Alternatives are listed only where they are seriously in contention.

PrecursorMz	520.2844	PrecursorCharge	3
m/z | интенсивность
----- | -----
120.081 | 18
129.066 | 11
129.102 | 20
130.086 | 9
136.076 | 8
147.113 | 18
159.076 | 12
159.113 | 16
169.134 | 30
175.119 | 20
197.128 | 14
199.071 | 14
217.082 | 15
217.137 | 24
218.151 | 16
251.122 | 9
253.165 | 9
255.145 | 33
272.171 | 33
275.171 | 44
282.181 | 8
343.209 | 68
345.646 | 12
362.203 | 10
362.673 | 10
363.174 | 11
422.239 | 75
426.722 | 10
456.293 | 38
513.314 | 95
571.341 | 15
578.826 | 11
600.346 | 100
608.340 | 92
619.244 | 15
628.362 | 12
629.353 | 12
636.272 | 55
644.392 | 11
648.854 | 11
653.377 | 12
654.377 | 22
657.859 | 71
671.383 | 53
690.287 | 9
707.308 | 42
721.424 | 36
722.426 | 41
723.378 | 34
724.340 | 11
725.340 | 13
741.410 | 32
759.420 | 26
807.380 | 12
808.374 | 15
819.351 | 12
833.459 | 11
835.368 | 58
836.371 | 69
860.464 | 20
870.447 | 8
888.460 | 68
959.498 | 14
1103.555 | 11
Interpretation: LRIMGTSEASGLAPR (almost certain, 99%)
Chemical formula: C65H115N21O21S
Calculated monoisotopic mass: 1557.8297 Da
Precursor error: +1.1 ppm
Bonds covered: 10 of 14
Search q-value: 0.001
Explained peaks: 175.119 y1 | 272.171 y2 | 343.209 y3 | 456.293 y4 | 513.314 y5 | 600.346 y6 | 671.383 y7 | 723.378 y14^2 | 571.341 b5 | 759.420 b7 | 888.460 b8 | 959.498 b9 | 1103.555 b11 | 255.145 y2-NH3 | 653.377 y7-H2O | 253.165 b2-NH3 | 654.377 b6-H2O | 741.410 b7-H2O | 870.447 b8-H2O | 860.464 a8 | 282.181 internal-LAP

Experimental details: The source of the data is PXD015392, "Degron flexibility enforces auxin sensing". Organism of origin: Arabidopsis thaliana. Protein digestion was performed with trypsin. Measurements were performed with Q Exactive Plus as the instrument.